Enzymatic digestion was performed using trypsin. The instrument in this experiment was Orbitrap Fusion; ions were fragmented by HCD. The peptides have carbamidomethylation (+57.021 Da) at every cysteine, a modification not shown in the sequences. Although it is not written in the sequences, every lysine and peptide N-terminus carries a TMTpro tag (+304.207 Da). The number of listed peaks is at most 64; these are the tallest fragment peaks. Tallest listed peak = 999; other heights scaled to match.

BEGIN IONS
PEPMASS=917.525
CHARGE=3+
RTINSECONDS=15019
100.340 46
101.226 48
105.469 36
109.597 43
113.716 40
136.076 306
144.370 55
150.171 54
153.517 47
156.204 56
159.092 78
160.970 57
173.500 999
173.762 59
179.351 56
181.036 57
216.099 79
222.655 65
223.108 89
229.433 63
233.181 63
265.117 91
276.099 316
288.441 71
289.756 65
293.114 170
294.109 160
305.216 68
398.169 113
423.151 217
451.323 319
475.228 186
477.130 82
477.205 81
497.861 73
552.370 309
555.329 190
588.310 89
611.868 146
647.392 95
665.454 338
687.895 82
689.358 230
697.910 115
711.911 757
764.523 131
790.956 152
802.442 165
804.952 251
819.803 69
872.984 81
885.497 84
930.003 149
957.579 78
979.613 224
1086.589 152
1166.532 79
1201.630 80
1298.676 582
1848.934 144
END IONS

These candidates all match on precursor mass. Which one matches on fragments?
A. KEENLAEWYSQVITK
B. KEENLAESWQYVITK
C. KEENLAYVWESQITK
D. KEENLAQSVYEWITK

Answer: A

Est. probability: 0.99
Annotation: 711.911 -> b7^2, 665.454 -> y3, 451.323 -> y1, 552.370 -> y2, 136.076 -> Imm-Y, 804.952 -> b8^2, 979.613 -> y6, 555.329 -> b4^2, 930.003 -> b10^2, 611.868 -> b5^2, 764.523 -> y4, 647.392 -> b6^2, 159.092 -> Imm-W, 305.216 -> intact tag